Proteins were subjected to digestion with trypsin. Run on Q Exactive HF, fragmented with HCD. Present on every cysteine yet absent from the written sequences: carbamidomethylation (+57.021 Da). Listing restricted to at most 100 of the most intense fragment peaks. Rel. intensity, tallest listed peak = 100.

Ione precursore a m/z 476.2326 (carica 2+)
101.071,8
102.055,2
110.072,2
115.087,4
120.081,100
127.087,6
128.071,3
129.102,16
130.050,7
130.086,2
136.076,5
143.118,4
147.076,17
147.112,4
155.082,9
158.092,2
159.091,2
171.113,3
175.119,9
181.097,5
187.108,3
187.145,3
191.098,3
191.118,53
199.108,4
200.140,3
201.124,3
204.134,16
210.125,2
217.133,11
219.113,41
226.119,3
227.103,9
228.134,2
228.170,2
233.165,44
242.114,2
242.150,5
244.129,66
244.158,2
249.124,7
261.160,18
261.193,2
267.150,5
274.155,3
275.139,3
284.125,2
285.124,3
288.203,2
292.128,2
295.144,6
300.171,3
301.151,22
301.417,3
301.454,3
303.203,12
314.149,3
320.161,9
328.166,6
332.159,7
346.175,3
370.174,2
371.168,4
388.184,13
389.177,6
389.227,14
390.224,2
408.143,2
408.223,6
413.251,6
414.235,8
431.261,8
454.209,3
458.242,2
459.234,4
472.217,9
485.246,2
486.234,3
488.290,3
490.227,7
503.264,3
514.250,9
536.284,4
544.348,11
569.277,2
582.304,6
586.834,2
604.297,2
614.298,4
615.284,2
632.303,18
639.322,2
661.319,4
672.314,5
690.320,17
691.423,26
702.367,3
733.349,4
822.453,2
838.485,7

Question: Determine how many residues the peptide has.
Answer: Residues: 9.

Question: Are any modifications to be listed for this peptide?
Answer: The answer is no.

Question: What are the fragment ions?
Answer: y(1) 147.08, y(2) 244.13, y(3) 301.15, y(4) 388.18, y(6) 632.30, y(7) 733.35, b(2) 219.11, b(3) 320.16, y(1)-NH3 130.05, y(2)-H2O 226.12, y(2)-NH3 227.10, y(3)-NH3 284.13, y(4)-H2O 370.17, y(6)-H2O 614.30, y(6)-NH3 615.28, b(7)-H2O 690.32, a(2) 191.12, internal GP-CO 127.09, internal GP 155.08, internal TP-CO 171.11, internal TP-H2O 181.10, internal TP 199.11, internal SGP 242.11, internal FT 249.12, internal FSG 292.13, internal PFS-H2O 314.15, internal FTP-H2O 328.17, internal PFS 332.16, internal FTP 346.18, internal PFSGP 486.23, Q immonium 101.07, F immonium 120.08

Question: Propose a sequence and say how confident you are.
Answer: AFTPFSGPQ (confidence 99%)